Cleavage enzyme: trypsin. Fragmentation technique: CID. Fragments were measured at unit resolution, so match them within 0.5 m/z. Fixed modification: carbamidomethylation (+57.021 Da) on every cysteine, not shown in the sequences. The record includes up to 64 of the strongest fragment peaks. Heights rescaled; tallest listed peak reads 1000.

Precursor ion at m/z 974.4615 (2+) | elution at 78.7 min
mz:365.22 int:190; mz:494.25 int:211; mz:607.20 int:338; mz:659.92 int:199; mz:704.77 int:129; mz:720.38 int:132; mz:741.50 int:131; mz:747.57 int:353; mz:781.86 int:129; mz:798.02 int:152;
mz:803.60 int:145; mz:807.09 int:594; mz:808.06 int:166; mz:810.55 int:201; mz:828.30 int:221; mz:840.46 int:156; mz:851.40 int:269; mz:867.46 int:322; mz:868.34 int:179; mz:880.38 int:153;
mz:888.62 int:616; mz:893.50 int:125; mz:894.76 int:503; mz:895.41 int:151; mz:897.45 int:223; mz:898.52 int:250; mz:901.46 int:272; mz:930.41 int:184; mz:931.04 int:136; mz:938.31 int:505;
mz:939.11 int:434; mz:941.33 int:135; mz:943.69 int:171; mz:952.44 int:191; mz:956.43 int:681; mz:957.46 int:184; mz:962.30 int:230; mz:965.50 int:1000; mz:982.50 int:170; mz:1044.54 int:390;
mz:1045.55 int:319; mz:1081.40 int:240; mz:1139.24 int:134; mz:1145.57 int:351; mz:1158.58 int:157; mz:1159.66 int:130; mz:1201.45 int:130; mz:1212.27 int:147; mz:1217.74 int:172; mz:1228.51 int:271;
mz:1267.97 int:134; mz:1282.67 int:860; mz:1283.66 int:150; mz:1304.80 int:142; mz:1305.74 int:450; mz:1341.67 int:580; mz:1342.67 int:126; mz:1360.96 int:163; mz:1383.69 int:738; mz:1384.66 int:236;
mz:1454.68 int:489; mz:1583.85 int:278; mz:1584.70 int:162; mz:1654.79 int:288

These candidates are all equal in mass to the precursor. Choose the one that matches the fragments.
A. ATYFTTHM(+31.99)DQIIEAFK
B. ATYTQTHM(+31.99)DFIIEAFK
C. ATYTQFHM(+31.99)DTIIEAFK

B, ATYTQTHM(+31.99)DFIIEAFK. Count the b and y ions that match: 14 for A, 21 for B and 15 for C.

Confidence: 90%
Fragment assignments:
365.22,y3
494.25,y4
607.20,y5
720.38,y6
867.46,y7
982.50,y8
1145.57,y9
1282.67,y10
1383.69,y11
807.09,y13++
888.62,y14++
1081.40,b9
1228.51,b10
1341.67,b11
1454.68,b12
1583.85,b13
1654.79,b14
901.46,b15++
798.02,y13-H2O++
965.50,precursor-H2O++
868.34,y7 isotope
1283.66,y10 isotope
1342.67,b11 isotope
1384.66,y11 isotope
1584.70,b13 isotope